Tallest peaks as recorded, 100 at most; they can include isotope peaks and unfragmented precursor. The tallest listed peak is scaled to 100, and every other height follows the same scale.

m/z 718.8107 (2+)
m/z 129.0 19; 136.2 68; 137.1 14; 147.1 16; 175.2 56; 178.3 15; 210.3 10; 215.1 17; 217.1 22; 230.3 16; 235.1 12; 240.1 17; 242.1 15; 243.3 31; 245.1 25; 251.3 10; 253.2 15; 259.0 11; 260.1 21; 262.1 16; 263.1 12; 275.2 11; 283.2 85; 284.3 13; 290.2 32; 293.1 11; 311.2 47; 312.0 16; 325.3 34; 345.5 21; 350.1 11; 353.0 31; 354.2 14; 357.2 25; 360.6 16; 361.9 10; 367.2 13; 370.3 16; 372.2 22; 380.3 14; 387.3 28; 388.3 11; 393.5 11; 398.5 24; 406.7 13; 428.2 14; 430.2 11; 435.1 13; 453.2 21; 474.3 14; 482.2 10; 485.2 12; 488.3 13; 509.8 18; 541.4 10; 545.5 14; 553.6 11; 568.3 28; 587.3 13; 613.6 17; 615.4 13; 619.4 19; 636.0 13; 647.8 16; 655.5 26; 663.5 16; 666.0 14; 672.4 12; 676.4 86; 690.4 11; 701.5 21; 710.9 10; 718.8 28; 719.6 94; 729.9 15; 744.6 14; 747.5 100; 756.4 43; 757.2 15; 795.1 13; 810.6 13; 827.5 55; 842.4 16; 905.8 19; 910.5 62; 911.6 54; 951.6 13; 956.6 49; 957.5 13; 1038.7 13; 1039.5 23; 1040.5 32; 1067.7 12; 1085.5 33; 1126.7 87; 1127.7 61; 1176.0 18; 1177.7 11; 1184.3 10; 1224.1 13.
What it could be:
* FYSEYAGMTPDR, secure
Theoretical neutral mass: 1435.6078 Da; Precursor error: -0.7 ppm; Explained intensity: 35%; Cleavages seen: 10 of 11; Source protein: Ribonucleoside-diphosphate reductase (DR_B0108, Q9RZL7); Protein positions: 100-111; Taxon: Deinococcus radiodurans
Peak labels:
136.2	imm. Y
175.2	y1
283.2	a2
290.2	y2
311.2	b2
370.3	a3 or y3-NH3
380.3	b3-H2O
387.3	y3
488.3	y4
619.4	y5
672.4	b5-H2O
676.4	y6
690.4	b5
747.5	y7
910.5	y8
1039.5	y9
1126.7	y10
1127.7	y10 isotope

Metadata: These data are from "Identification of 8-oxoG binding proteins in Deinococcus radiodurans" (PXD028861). The sample under study is from Deinococcus radiodurans R1 = ATCC 13939 = DSM 20539. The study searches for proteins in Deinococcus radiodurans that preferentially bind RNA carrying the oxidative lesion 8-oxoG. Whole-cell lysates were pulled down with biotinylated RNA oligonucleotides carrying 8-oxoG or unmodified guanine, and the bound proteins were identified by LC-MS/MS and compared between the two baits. Sample details: strain: R1 (ATCC 13939); material: whole-cell lysate; genotype: wild type; treatment: 8-oxoG-modified RNA bait; medium: TGY; time: harvested at OD600 0.8; extract: RNA affinity pull-down eluate. Proteins were subjected to digestion with trypsin. Ions fragmented via HCD. Fragment tolerance: 0.5 m/z.